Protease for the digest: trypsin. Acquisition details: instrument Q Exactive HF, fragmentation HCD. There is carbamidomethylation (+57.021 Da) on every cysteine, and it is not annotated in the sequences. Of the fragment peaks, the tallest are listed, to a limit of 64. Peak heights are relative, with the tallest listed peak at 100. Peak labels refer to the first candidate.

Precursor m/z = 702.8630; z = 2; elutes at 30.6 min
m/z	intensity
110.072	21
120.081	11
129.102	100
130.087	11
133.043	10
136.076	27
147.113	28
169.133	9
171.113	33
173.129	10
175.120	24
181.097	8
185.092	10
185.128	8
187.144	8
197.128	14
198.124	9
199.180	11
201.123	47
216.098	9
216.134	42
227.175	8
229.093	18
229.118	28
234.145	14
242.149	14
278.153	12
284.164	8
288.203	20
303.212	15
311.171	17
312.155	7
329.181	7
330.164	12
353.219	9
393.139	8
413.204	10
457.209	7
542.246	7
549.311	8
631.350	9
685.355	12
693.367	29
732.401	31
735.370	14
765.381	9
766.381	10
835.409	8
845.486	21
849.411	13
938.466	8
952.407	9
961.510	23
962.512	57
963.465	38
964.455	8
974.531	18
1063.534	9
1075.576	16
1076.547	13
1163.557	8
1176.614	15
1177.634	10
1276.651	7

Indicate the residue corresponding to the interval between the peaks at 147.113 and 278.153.
Peak-to-peak difference 131.040; matches methionine (M), residue mass 131.040.

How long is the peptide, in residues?
14 amino acid residues.

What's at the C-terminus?
Lysine (K).

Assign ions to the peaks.
147.113	y1
278.153	y2
735.370	y7
849.411	y8
1076.547	y10
171.113	b2
242.149	b3
329.181	b4
129.102	y1-H2O
130.087	y1-NH3
311.171	b4-H2O

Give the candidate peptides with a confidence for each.
LGASINNGTADIMK
Est. probability: 99%

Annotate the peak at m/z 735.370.
m/z 735.370 represents y7, namely the last 7 residues (GTADIMK), charge 1+.

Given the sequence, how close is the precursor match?
From the calculated m/z, 702.8612, an error of +2.5 ppm follows.

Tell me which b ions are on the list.
b2, b3 and b4.

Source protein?
Kinase/ AGC PKA/ Serine/threonine protein kinase (QR46_3915, A0A132NQ07), residues 266 to 279.